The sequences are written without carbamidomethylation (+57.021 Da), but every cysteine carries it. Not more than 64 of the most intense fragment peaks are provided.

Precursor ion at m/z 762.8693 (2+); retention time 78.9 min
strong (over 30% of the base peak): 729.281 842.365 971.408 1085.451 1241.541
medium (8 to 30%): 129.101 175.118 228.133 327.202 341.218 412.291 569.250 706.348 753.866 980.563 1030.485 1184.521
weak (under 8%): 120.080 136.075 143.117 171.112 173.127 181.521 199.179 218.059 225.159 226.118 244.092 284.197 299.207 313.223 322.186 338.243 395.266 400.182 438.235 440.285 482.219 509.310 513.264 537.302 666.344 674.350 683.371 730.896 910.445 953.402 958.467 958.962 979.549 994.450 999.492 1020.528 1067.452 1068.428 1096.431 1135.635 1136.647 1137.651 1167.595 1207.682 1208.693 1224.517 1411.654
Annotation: 1085.451 is y8, 729.281 is y5, 842.365 is y6, 1241.541 is y10, 971.408 is y7, 569.250 is y4, 412.291 is a5, 1184.521 is y9, 327.202 is int(GLGV), 341.218 is b4, 228.133 is int(GLG), 753.866 is parent-H2O^2+, 175.118 is y1, 171.112 is b2, 120.080 is imm F, 143.117 is a2, 1068.428 is y8-NH3, 482.219 is y3, 313.223 is a4, 683.371 is b7, 440.285 is b5, 666.344 is b7-NH3, 244.092 is int(NE), 537.302 is b6-NH3, 322.186 is y2, 284.197 is b3, 1411.654 is y12, 953.402 is y7-H2O, 1224.517 is y10-NH3, 400.182 is int(GVNE)
Shortlist:
1. LGLGVNEICSCFR [confident, 99%]
Mods: only the fixed ones | Chemical formula: C64H105N19O20S2 | Intensity explained: 75% | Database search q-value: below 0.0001 | Order not fixed by the main ion series: none

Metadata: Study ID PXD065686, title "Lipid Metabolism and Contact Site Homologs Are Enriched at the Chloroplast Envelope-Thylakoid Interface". This one is from Lathyrus oleraceus. Experimental condition: material: chloroplast membrane fraction; extract: sucrose gradient membrane fraction, in-gel tryptic digest. Digestion was done with trypsin. Instrument used: Orbitrap Eclipse.